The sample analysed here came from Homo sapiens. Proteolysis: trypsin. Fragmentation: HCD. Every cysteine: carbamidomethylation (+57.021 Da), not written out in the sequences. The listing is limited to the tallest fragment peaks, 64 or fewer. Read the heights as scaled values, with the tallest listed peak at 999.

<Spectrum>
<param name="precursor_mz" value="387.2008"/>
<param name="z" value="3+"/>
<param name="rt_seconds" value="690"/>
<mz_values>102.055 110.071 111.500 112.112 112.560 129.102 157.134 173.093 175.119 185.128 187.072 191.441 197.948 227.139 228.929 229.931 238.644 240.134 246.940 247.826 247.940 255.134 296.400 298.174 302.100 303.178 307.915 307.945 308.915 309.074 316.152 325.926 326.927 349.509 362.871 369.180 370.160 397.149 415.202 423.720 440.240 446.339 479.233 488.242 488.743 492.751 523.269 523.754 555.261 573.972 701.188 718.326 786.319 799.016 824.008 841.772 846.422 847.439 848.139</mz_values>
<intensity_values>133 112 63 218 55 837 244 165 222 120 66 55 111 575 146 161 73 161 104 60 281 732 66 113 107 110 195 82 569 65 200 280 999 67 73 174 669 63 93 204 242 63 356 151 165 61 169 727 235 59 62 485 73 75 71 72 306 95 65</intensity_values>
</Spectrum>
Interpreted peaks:
y1: 175.119
y2: 303.178
y3: 440.240
y4: 555.261
y5: 718.326
y6: 846.422
y6(2+): 423.720
y7(2+): 488.242
y8(2+): 523.754
b2: 185.128
y6-NH3(2+): 415.202
y7-H2O(2+): 479.233
a2: 157.134
immonium H: 110.071
y7(2+) isotope: 488.743
Possible peptides: {"LAQ[+0.9840]KYDHQR": "99%"}
Formula: C50H78N16O16 | Theoretical neutral mass: 1158.5782 Da | Precursor mass error: +2.1 ppm | Protein: Calponin-1 (CNN1, P51911) | Measured neutral mass: 1158.581 Da